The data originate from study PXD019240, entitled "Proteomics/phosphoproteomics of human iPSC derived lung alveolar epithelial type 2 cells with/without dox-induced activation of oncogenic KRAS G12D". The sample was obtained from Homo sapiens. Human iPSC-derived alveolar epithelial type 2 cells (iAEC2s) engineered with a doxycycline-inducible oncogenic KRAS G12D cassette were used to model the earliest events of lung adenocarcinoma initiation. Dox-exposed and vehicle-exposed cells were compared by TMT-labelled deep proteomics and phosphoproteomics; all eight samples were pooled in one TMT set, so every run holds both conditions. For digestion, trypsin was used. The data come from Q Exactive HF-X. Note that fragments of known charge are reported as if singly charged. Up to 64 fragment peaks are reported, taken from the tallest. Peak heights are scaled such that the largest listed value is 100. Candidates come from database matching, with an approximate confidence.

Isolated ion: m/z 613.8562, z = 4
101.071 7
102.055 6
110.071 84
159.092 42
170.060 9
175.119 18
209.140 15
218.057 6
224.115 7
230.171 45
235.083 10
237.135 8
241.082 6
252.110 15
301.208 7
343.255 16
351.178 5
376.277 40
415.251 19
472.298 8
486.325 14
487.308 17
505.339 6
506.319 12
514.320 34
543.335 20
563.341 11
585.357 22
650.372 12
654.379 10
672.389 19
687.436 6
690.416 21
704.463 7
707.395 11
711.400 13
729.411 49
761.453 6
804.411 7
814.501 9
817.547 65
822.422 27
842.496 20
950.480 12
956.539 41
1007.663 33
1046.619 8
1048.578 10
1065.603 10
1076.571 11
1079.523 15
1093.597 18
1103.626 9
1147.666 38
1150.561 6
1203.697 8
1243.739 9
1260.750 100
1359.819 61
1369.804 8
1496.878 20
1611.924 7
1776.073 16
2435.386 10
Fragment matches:
175.119 → y1+ +R
704.463 → y4+ +TAK[TMT6plex]
817.547 → y5+ +L
1046.619 → y7+ +ND
1147.666 → y8+ +T
1260.750 → y9+ +L
1359.819 → y10+ +V
1496.878 → y11+ +H
301.208 → b1+ +[TMT6plex]-A
415.251 → b3+ +GG
514.320 → b4+ +V
585.357 → b5+ +A
672.389 → b6+ +S
729.411 → b7+ +G
842.496 → b8+ +L
956.539 → b9+ +N
1093.597 → b10+ +H
687.436 → y4-NH3+
654.379 → b6-H2O+
711.400 → b7-H2O+
1076.571 → b10-NH3+
486.325 → a4+
814.501 → a8+
1065.603 → a10+
209.140 → int HV-CO
224.115 → int NH-CO
237.135 → int HV
252.110 → int NH
351.178 → int NHV
110.071 → imm H
230.171 → tag ion
ID: [TMT6plex]-AGGVASGLNHVLTNDLTAK[TMT6plex]R [99%]
Monoisotopic mass: 2451.3964 Da
Intensity explained: 64%
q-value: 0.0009
Protein: Scinderin (SCIN, Q9Y6U3)
Residues: 119-138
Taxon: Homo sapiens